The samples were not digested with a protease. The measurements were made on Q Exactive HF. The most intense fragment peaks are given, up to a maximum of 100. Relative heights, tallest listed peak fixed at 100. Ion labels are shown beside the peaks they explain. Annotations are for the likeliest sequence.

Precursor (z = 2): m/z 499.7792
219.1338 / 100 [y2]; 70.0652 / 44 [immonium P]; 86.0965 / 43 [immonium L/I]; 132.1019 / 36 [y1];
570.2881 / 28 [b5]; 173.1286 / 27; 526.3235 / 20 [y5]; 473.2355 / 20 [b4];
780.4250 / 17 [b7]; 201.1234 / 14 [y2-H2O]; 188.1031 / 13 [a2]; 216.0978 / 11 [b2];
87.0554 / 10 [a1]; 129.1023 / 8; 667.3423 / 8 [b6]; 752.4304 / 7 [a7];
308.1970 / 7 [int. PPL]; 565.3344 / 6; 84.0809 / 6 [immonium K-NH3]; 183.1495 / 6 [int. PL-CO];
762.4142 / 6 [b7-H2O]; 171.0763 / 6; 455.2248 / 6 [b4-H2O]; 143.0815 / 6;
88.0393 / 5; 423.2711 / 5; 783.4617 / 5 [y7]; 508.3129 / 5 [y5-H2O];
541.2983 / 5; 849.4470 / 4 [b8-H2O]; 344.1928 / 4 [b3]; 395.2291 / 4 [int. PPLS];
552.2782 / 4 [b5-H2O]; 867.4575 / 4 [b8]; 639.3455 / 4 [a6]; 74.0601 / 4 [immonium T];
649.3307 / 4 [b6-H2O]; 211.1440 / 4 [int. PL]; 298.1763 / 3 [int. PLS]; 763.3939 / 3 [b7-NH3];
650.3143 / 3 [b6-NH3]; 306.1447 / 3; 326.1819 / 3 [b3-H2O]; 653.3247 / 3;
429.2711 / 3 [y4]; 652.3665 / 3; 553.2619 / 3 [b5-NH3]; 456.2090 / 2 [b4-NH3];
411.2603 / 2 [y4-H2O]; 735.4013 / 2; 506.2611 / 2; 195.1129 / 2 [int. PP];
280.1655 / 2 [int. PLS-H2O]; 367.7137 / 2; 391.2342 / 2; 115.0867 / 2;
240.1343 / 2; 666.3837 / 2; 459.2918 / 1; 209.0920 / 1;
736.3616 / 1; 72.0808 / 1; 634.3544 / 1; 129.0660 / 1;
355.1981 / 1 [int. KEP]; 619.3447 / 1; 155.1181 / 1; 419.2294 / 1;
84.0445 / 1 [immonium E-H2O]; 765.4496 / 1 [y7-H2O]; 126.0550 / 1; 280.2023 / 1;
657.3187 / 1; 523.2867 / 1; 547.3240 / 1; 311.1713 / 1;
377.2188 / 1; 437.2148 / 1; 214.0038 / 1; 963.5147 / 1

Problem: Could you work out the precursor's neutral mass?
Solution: 997.544 Da, obtained as 2 × (m/z − 1.00728).

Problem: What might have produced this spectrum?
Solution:
1) NTKEPPLSL (confidence 0.99)

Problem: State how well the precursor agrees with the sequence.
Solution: Calculated m/z 499.7795 implies an error of -0.6 ppm.

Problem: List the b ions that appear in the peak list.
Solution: b2, b3, b4, b5, b6, b7 and b8.